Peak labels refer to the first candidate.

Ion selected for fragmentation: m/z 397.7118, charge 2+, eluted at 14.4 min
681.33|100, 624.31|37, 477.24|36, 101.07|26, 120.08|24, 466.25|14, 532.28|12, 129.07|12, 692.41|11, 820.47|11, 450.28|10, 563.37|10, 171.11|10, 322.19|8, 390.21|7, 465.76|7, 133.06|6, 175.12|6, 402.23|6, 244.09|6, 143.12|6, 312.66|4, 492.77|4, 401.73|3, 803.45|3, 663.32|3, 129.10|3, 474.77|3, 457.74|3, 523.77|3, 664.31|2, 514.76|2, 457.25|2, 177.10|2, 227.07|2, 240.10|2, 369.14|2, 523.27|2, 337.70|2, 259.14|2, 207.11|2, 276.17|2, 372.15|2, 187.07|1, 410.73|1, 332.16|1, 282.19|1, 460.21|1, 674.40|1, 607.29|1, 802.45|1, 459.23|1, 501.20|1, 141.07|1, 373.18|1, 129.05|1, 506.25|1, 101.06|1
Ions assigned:
- y1, 175.12
- y2, 276.17
- y3, 390.21
- y4, 477.24
- y5, 624.31
- y5++, 312.66
- y6, 681.33
- b2, 171.11
- y2-NH3, 259.14
- y3-NH3, 373.18
- y4-H2O, 459.23
- y4-NH3, 460.21
- y5-NH3, 607.29
- y6-H2O, 663.32
- y6-NH3, 664.31
- y6-H2O++, 332.16
- a2, 143.12
- imm(F), 120.08
Putative IDs: {"LGFSNTR": "very strong"}
Elemental formula: C34H55N11O11
Calculated mass: 793.4083 Da
Precursor mass error: +1.0 ppm
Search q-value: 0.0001
From protein: Small ribosomal subunit protein uS4 (rpsD, B2UNG3)
Neutral mass: 793.409 Da
Another precursor seems to contribute: GADQQEIKFR (3+), giving b2 129.07, b3 244.09, y2 322.19, b4 372.15, y3 450.28, y4 563.37, y5 692.41, y6 820.47

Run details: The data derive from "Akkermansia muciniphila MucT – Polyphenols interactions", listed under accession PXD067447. This sample is of Akkermansia muciniphila ATCC BAA-835 origin. Experimental condition: strain: MucT (ATCC BAA-835); material: cells; medium: basal medium; treatment: vehicle control; time: 12 h. The peptides come from proteins digested with trypsin. Fragmentation: HCD; instrument: Orbitrap Exploris 480.